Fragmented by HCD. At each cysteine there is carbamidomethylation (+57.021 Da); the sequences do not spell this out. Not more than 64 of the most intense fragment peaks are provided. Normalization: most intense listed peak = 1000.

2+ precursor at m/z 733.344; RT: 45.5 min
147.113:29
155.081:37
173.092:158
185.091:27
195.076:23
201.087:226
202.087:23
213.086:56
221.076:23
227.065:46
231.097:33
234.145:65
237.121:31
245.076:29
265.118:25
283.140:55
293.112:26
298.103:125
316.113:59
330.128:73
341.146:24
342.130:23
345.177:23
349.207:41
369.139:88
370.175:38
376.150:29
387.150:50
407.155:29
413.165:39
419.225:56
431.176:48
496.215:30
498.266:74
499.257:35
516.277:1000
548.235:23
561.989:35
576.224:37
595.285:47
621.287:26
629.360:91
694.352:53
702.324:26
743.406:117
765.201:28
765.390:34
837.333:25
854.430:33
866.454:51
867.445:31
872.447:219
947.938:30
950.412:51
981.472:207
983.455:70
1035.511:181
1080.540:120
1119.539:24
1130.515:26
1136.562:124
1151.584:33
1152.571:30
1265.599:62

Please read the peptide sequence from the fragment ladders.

The precursor's neutral mass is 1464.673 Da, given m/z 733.344 and charge 2+.

y ladder, starting at 19.018 for water plus a proton, read from the C-terminus:
y1 147.113: +128.095 = K
y2 234.145: +87.032 = S
y4 419.225: +185.080 = tentatively A + N, or G + Q, order unknown
y5 516.277: +97.052 = P
y6 629.360: +113.083 = L/I
y7 743.406: +114.046 = N
y8 872.447: +129.041 = E
y9 1035.511: +163.064 = Y
y10 1136.562: +101.051 = T
y11 1265.599: +129.037 = E
What remains between the final y ion and the whole peptide (MH+)? 200.08 = tentatively A + E, order unknown

Reading from the N-terminal end, the b series starts at a proton (1.007):
b2 201.087: +200.080 = tentatively A + E, order unknown
b3 330.128: +129.041 = E
b4 431.176: +101.048 = T
b(n) 837.333: +406.157 = a gap that this step does not resolve
b(n) 950.412: +113.079 = L/I

The steps fix (200.080 Da)ETYENLP(185.080 Da)SK, where a mass stands for residues that they leave open. L stands for leucine or isoleucine, which have the same mass.

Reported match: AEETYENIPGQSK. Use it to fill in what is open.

200.080 Da is AE, whose residues add up to 200.080.
185.080 Da is GQ, whose residues add up to 185.080.
The peptide's calculated mass is 1464.673 Da.

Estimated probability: 99%
Annotated peaks: 147.113: y1+; 155.081: int(PG); 173.092: a2+; 201.087: b2+; 213.086: int(ET-H2O); 231.097: int(ET); 234.145: y2+; 237.121: int(TY-CO); 265.118: int(TY); 283.140: int(PGQ); 293.112: int(YE); 330.128: b3+; 345.177: y3-NH3+; 370.175: int(PGQS); 407.155: int(YEN); 413.165: b4-H2O+; 419.225: y4+; 431.176: b4+; 498.266: y5-H2O+; 499.257: y5-NH3+; 516.277: y5+; 576.224: b5-H2O+; 629.360: y6+; 743.406: y7+; 837.333: b7+; 854.430: y8-H2O+; 872.447: y8+; 950.412: b8+; 1035.511: y9+; 1119.539: y10-NH3+; 1136.562: y10+; 1265.599: y11+